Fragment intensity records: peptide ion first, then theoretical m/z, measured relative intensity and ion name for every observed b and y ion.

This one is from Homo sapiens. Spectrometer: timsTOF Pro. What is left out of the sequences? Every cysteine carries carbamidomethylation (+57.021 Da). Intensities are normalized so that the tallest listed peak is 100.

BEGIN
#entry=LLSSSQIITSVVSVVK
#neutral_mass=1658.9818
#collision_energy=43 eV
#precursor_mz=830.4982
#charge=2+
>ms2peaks
{227.18, 100} (b2)
{246.18, 72} (y2)
{314.21, 59} (b3)
{345.25, 56} (y3)
{401.24, 39} (b4)
{432.28, 94} (y4)
{488.27, 46} (b5)
{531.35, 54} (y5)
{616.33, 42} (b6)
{630.42, 21} (y6)
{717.45, 56} (y7)
{729.41, 38} (b7)
{818.50, 87} (y8)
{842.50, 36} (b8)
{931.58, 69} (y9)
{1030.58, 21} (b10)
{1044.67, 33} (y10)
{1172.72, 44} (y11)
{1259.76, 34} (y12)
{1346.79, 65} (y13)
{1433.82, 24} (y14)
END

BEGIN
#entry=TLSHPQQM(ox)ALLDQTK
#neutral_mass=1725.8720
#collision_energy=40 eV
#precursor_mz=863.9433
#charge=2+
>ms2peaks
{248.16, 74} (y2)
{302.17, 84} (b3)
{376.22, 63} (y3)
{439.23, 86} (b4)
{491.25, 69} (y4)
{536.28, 24} (b5)
{604.33, 56} (y5)
{664.34, 44} (b6)
{717.41, 71} (y6)
{788.45, 100} (y7)
{792.40, 48} (b7)
{935.49, 11} (y8)
{939.44, 26} (b8)
{1010.47, 14} (b9)
{1123.56, 79} (b10)
{1191.60, 29} (y10)
{1236.64, 27} (b11)
{1288.66, 56} (y11)
{1351.67, 66} (b12)
END

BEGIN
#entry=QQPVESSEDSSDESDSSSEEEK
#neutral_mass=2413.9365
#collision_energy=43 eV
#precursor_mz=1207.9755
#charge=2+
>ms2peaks
{453.25, 59} (b4)
{534.24, 100} (y4)
{582.29, 11} (b5)
{621.27, 72} (y5)
{669.32, 58} (b6)
{708.30, 44} (y6)
{795.34, 51} (y7)
{910.36, 25} (y8)
{1000.42, 28} (b9)
{1241.47, 22} (y11)
{1328.50, 49} (y12)
{1415.53, 13} (y13)
{1530.56, 45} (y14)
{1659.60, 48} (y15)
END

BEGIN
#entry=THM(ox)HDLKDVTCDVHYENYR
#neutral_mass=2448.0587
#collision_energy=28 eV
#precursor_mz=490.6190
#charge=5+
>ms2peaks
{239.11, 69} (b2)
{319.62, 23} (b5++)
{338.18, 15} (y2)
{372.67, 20} (y5++)
{376.16, 14} (b6++)
{386.15, 16} (b3)
{440.21, 10} (b7++)
{441.20, 100} (y6++)
{452.23, 46} (y3)
{490.73, 27} (y7++)
{497.72, 24} (b8++)
{523.21, 16} (b4)
{547.26, 25} (b9++)
{548.25, 31} (y8++)
{581.27, 51} (y4)
{628.26, 37} (y9++)
{638.24, 6} (b5)
{678.79, 15} (y10++)
{728.32, 3} (y11++)
{735.31, 21} (b12++)
{744.33, 91} (y5)
{751.32, 13} (b6)
{785.83, 12} (y12++)
{881.39, 21} (y6)
{980.46, 23} (y7)
{994.44, 7} (b8)
{1095.49, 11} (y8)
{1255.52, 3} (y9)
END

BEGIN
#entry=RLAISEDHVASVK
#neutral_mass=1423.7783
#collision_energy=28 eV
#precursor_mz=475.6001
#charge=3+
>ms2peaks
{246.18, 20} (y2)
{270.19, 15} (b2)
{320.69, 20} (y6++)
{333.21, 20} (y3)
{341.23, 35} (b3)
{378.21, 5} (y7++)
{404.25, 21} (y4)
{454.31, 17} (b4)
{461.74, 72} (b8++)
{486.24, 8} (y9++)
{503.32, 27} (y5)
{511.27, 31} (b9++)
{541.35, 23} (b5)
{542.79, 4} (y10++)
{546.79, 37} (b10++)
{578.30, 9} (y11++)
{590.31, 26} (b11++)
{639.84, 9} (b12++)
{640.38, 13} (y6)
{670.39, 16} (b6)
{755.40, 7} (y7)
{785.42, 100} (b7)
{884.45, 6} (y8)
{922.47, 13} (b8)
{971.48, 8} (y9)
{1179.61, 5} (b11)
END

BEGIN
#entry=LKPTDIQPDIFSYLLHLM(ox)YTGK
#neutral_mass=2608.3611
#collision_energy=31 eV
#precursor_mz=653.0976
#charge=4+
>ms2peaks
{334.70, 90} (b6++)
{398.73, 64} (b7++)
{504.77, 53} (b9++)
{555.31, 39} (b5)
{615.28, 37} (y5)
{627.83, 9} (y10++)
{668.40, 70} (b6)
{671.35, 100} (y11++)
{678.36, 50} (b12++)
{728.36, 30} (y6)
{744.88, 87} (y12++)
{796.46, 10} (b7)
{801.42, 34} (y13++)
{858.94, 41} (y14++)
{865.42, 31} (y7)
{907.46, 61} (y15++)
{978.51, 32} (y8)
{1008.54, 32} (b9)
{1091.59, 38} (y9)
{1121.62, 19} (b10)
END

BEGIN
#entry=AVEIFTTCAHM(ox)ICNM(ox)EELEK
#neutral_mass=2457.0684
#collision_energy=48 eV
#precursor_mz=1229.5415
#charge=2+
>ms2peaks
{300.16, 100} (b3)
{389.24, 88} (y3)
{413.24, 99} (b4)
{518.28, 91} (y4)
{560.31, 80} (b5)
{647.32, 74} (y5)
{762.40, 39} (b7)
{908.40, 68} (y7)
{922.43, 58} (b8)
{993.47, 35} (b9)
{1068.43, 41} (y8)
{1130.53, 35} (b10)
{1181.52, 42} (y9)
{1390.65, 94} (b12)
END

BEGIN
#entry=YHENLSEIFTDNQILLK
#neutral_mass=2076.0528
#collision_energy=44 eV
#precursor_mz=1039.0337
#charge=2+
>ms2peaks
{301.13, 88} (b2)
{373.28, 45} (y3)
{430.17, 64} (b3)
{486.36, 54} (y4)
{544.22, 100} (b4)
{614.42, 67} (y5)
{657.30, 57} (b5)
{728.47, 38} (y6)
{843.49, 75} (y7)
{873.37, 54} (b7)
{944.54, 64} (y8)
{986.46, 50} (b8)
{1091.61, 37} (y9)
{1133.53, 41} (b9)
{1204.69, 20} (y10)
{1333.74, 10} (y11)
{1349.60, 46} (b11)
{1420.77, 12} (y12)
{1533.85, 28} (y13)
{1591.70, 11} (b13)
END